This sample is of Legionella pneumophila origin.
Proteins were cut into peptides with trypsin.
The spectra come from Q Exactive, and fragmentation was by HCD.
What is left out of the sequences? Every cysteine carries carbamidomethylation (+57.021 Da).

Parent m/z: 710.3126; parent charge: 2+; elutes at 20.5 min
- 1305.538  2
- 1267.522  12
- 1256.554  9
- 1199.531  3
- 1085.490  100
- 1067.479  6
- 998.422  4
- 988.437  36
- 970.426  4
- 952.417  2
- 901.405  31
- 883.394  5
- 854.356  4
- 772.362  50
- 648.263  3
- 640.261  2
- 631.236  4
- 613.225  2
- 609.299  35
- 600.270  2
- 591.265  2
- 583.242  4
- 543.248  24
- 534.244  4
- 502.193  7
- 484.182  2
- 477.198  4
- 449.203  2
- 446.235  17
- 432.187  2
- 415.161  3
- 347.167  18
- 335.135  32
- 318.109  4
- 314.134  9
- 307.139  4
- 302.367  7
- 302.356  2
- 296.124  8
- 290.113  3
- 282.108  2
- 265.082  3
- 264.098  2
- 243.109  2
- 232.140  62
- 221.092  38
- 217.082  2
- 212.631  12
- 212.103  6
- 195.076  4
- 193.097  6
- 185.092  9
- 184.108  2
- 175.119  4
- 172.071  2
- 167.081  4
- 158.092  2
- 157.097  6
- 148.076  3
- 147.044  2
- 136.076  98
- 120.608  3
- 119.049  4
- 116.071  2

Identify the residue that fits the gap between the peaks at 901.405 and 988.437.
The gap is 87.032, which matches serine (S), residue mass 87.032.

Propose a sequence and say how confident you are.
YGNPSEYYVDGR (99%)

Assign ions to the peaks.
136.076: Y immonium, 157.097: PS-CO internal, 158.092: y1-NH3, 167.081: PS-H2O internal, 172.071: GN internal, 175.119: y1, 184.108: NP-CO internal, 185.092: PS internal, 193.097: a2, 212.103: NP internal, 217.082: SE internal, 221.092: b2, 232.140: y2, 296.124: PSE-H2O internal, 307.139: a3, 314.134: PSE internal, 318.109: b3-NH3, 335.135: b3, 347.167: y3, 415.161: b4-NH3, 432.187: b4, 446.235: y4, 477.198: PSEY internal, 502.193: b5-NH3, 534.244: y9-H2O 2+, 543.248: y9 2+, 591.265: y10-H2O 2+, 600.270: y10 2+, 609.299: y5, 631.236: b6-NH3, 640.261: PSEYY internal, 648.263: b6, 772.362: y6, 883.394: y7-H2O, 901.405: y7, 970.426: y8-H2O, 988.437: y8, 1067.479: y9-H2O, 1085.490: y9, 1199.531: y10, 1256.554: y11

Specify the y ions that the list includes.
y1, y2, y3, y4, y5, y6, y7, y8, y9, y10 and y11.

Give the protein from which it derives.
Endolytic peptidoglycan transglycosylase RlpA (rlpA, A0AAN5PZV4), residues 78 to 89; the same sequence is also encoded elsewhere (other genes: 1).

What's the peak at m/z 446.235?
m/z: 446.235 | Ion: y4 | Description: the last 4 residues (VDGR), charge 1+

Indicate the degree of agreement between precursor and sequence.
With a calculated m/z of 710.3124, the error comes to +0.3 ppm.